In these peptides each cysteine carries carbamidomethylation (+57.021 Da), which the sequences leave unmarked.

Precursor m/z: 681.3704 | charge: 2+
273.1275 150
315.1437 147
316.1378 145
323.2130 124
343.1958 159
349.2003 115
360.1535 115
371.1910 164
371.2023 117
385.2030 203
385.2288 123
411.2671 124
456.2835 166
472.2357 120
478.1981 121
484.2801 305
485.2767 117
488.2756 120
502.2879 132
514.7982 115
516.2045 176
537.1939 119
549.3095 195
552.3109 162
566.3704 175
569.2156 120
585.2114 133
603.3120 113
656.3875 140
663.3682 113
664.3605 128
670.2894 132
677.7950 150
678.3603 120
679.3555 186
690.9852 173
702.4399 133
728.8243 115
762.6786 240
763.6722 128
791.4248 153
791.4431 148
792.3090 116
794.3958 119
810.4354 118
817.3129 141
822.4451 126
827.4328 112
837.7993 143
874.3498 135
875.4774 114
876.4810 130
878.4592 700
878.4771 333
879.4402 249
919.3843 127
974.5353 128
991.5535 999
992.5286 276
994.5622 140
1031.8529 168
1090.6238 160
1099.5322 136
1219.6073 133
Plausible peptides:
1. VGDVLSIESLMAK | almost certain, 99%
Modified residues: none | Molecular formula: C59H104N14O20S | Error: -0.7 ppm | Backbone bonds with an ion: 6 of 12 | Source protein: Replication factor A (NEF87_002666, A0ABY6HUW6) | Residues: 372-384 | Organism: Candidatus Lokiarchaeum | Residues the ladder does not order: V1-D3, S9-K13
Matched peaks: {"549.3095": "y5", "678.3603": "y6", "791.4248": "y7", "878.4592": "y8", "991.5535": "y9", "1090.6238": "y10", "371.1910": "b4", "484.2801": "b5", "974.5353": "y9-NH3", "456.2835": "a5"}

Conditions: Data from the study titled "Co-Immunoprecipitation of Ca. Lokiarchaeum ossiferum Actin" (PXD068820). Derived from Candidatus Lokiarchaeum ossiferum. Experimental condition: material: formaldehyde-crosslinked cell lysate; treatment: anti-Lokiactin antibody pull-down; extract: immunoprecipitation, on-bead digest. The sample was digested using trypsin. Recorded on timsTOF HT.